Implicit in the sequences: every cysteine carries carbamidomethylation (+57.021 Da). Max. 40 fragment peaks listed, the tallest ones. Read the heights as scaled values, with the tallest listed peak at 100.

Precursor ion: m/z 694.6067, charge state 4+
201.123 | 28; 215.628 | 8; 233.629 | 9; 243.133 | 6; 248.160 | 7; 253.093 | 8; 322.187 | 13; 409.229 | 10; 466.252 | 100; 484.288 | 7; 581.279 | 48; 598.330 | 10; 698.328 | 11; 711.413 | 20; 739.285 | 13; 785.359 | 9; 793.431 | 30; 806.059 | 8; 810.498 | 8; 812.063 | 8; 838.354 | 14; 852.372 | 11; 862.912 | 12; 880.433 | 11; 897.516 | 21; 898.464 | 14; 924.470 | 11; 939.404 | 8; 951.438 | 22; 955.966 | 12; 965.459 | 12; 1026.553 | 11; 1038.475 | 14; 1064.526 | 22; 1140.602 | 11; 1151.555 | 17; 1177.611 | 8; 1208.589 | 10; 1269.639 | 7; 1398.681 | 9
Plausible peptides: {"SLVEEEHDVILIEENESVLNHVTK": "99%"}
Elemental formula: C120H195N31O44
Explained intensity: 28%
Bonds covered: 13 of 23
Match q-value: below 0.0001
Protein match: Trk system potassium uptake protein TrkA (trkA, A0AAX1K2F9)
Position in protein: 18-41
Species: Streptococcus mutans
Observed mass: 2774.398 Da
Residues the ladder does not order: S1-L2, V3-D8, S17-V18, H21-V22, T23-K24
Matched peaks: 201.123 b2, 897.516 y8, 711.413 y6, 1151.555 b10, 1038.475 b9, 1140.602 y10, 1026.553 y9, 598.330 y5, 1398.681 y12, 939.404 b8, 1269.639 y11, 248.160 y2, 484.288 y4

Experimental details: Organism: Streptococcus mutans serotype C. Conditions of this sample: material: cytoplasmic membrane; medium: Terleckyj defined medium; genotype: sfp deletion. Proteins were digested with trypsin. Acquisition was done on Q Exactive HF.